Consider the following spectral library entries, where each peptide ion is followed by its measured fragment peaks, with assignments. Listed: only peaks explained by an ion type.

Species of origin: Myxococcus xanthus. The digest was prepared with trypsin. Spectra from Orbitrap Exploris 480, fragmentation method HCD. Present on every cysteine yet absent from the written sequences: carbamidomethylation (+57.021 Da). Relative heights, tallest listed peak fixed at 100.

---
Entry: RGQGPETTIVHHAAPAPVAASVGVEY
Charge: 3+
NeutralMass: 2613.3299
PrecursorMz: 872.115
mzs: [286.141, 293.113, 311.125, 385.207, 566.283, 657.347, 692.865, 728.375, 812.419, 910.483, 945.997, 946.497, 981.517, 1016.032, 1016.529, 1025.045, 1039.556, 1065.559, 1066.058, 1074.570, 1103.087, 1152.613, 1153.114, 1176.624, 1313.670, 1455.766, 1456.762]
intensities: [14, 74, 15, 11, 7, 11, 15, 60, 86, 56, 39, 57, 59, 63, 100, 32, 9, 19, 27, 23, 66, 25, 41, 11, 9, 12, 12]
annotation: ["internal-GVE", "y2-H2O", "y2", "internal-VGVE", "y5", "b12++", "b13++", "b14++", "b16++", "b18++", "b19++", "b19++ 13C", "b20++", "b21-H2O++", "b21-NH3++", "b21++", "b10", "b22-H2O++", "b22-NH3++", "b22++", "b23++", "b24++", "b24++ 13C", "b11", "b12", "b14", "b14 13C"]
Conf.: near certain, 99%

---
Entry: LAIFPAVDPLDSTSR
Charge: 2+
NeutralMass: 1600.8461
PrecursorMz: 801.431
mzs: [261.160, 268.166, 298.213, 316.165, 332.197, 383.193, 415.234, 417.287, 429.250, 445.282, 450.232, 565.259, 579.294, 613.373, 652.829, 775.396, 890.423, 989.491, 1060.529, 1139.565, 1140.562, 1157.582, 1304.651, 1417.726]
intensities: [4, 3, 37, 3, 5, 9, 2, 7, 1, 4, 8, 1, 36, 1, 23, 46, 18, 11, 11, 1, 1, 100, 12, 2]
annotation: ["internal-IF", "internal-PAV", "b3", "internal-FPA", "internal-AIF", "internal-PAVD", "internal-FPAV", "a4", "internal-AIFP", "b4", "y4", "y5", "y11++", "b6", "y12++", "y7", "y8", "y9", "y10", "y11-H2O", "y11-NH3", "y11", "y12", "y13"]
Conf.: near certain, 99%